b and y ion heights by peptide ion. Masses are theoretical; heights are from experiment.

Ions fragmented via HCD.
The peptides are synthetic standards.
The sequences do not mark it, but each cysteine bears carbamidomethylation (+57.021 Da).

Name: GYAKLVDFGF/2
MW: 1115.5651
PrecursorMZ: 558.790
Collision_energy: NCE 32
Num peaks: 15
166.0863 100 y1
221.0921 16 b2
223.1077 66 y2
292.1292 5 b3
370.1761 7 y3
374.2054 2 b7(2+)
420.2242 5 b4
485.2031 2 y4
533.3082 15 b5
632.3766 15 b6
747.4036 24 b7
825.4505 7 y7
894.4720 6 b8
896.4876 11 y8
951.4935 7 b9

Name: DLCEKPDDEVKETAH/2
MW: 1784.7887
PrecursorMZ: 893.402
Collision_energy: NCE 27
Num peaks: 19
156.0768 59 y1
227.1139 23 y2
229.1183 9 b2
328.1616 19 y3
389.1489 35 b3
457.2041 14 y4
518.1915 21 b4
585.2991 13 y5
634.8095 18 y11(2+)
699.3308 11 y12(2+)
779.3461 37 y13(2+)
813.4101 16 y7
815.8669 17 b14(2+)
835.8881 30 y14(2+)
858.3662 9 b7
928.4371 9 y8
1140.5167 100 y10
1201.5042 14 b10
1268.6117 6 y11

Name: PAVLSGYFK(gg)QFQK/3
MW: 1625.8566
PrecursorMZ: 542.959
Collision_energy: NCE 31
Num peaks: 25
147.1128 58 y1
169.0972 80 b2
268.1656 69 b3
275.1714 23 y2
381.2496 26 b4
396.7218 15 y5(2+)
422.2398 45 y3
468.2816 15 b5
470.2560 51 y6(2+)
525.3031 53 b6
550.2984 63 y4
551.7877 10 y7(2+)
580.2984 6 y8(2+)
603.3193 5 b10(2+)
623.8144 30 y9(2+)
680.3564 18 y10(2+)
688.3665 56 b7
729.8906 10 y11(2+)
765.4092 10 y12(2+)
792.4363 100 y5
835.4349 17 b8
939.5047 63 y6
1102.5680 7 y7
1159.5895 12 y8
1246.6215 26 y9

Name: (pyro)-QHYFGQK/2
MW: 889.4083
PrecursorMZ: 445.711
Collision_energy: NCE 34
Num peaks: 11
147.1128 18 y1
240.1343 8 y4(2+)
249.0982 100 b2
275.1714 3 y2
332.1928 19 y3
390.1954 2 y6(2+)
412.1616 39 b3
479.2613 19 y4
559.2300 9 b4
616.2514 8 b5
642.3246 17 y5

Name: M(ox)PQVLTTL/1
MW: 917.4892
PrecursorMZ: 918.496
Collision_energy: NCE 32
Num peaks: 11
233.1496 8 y2
245.0954 39 b2
334.1973 5 y3
373.1540 100 b3
447.2813 1 y4
472.2224 91 b4
546.3497 1 y5
585.3065 31 b5
686.3542 7 b6
771.4611 3 y7
787.4019 1 b7

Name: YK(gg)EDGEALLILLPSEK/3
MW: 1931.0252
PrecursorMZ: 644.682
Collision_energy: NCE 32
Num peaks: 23
136.0744 7 imm(Y)
147.1128 5 y1
276.1554 3 y2
363.1874 7 y3
406.2085 3 b2
418.6747 3 b6(2+)
454.1932 7 b7(2+)
460.2402 100 y4
510.7353 10 b8(2+)
535.2511 3 b3
567.2773 9 b9(2+)
573.3243 37 y5
623.8193 2 b10(2+)
650.2780 4 b4
686.4083 57 y6
707.2995 3 b5
799.4924 49 y7
836.3421 15 b6
907.3792 59 b7
912.5764 24 y8
1020.4633 52 b8
1133.5474 28 b9
1246.6313 4 b10

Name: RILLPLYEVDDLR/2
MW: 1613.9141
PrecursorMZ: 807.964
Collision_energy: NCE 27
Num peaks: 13
175.1190 5 y1
288.2030 100 y2
403.2299 16 y3
496.3606 4 b4
617.3253 5 y5
869.5607 1 b7
998.6033 5 b8
1119.5681 4 y9
1212.6987 11 b10
1327.7256 56 b11
1345.7362 1 y11
1440.8097 2 b12
1458.8203 4 y12

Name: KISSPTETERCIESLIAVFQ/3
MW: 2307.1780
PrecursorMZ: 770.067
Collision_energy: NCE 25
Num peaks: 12
147.0764 38 y1
294.1448 73 y2
393.2133 6 y3
464.2504 4 y4
577.3344 1 y5
766.3747 2 b13(2+)
809.8907 3 b14(2+)
866.4327 16 b15(2+)
922.9747 24 b16(2+)
958.4933 56 b17(2+)
1008.0275 100 b18(2+)
1081.5618 28 b19(2+)

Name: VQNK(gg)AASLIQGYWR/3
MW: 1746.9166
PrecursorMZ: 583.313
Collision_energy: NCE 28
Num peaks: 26
175.1190 6 y1
228.1343 14 b2
342.1772 2 b3
361.1983 8 y2
363.6983 2 b6(2+)
407.2143 5 b7(2+)
411.7165 7 y6(2+)
463.7563 9 b8(2+)
468.2585 1 y7(2+)
520.2984 2 b9(2+)
524.2616 9 y3
581.2831 72 y4
584.3151 9 b4
655.3522 5 b5
703.8806 4 y11(2+)
709.3416 100 y5
726.3893 7 b6
760.9020 8 y12(2+)
813.4213 14 b7
822.4257 39 y6
926.5054 30 b8
935.5098 7 y7
1022.5418 11 y8
1039.5895 6 b9
1093.5789 4 y9
1164.6160 5 y10

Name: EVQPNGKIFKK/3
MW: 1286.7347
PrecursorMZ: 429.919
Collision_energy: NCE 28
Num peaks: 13
147.1128 10 y1
229.1183 2 b2
275.2078 4 y2
360.7420 2 y6(2+)
417.7634 7 y7(2+)
422.2762 5 y3
466.2898 100 y8(2+)
530.3191 2 y9(2+)
535.3602 5 y4
663.4552 1 y5
720.4767 7 y6
834.5196 7 y7
931.5724 2 y8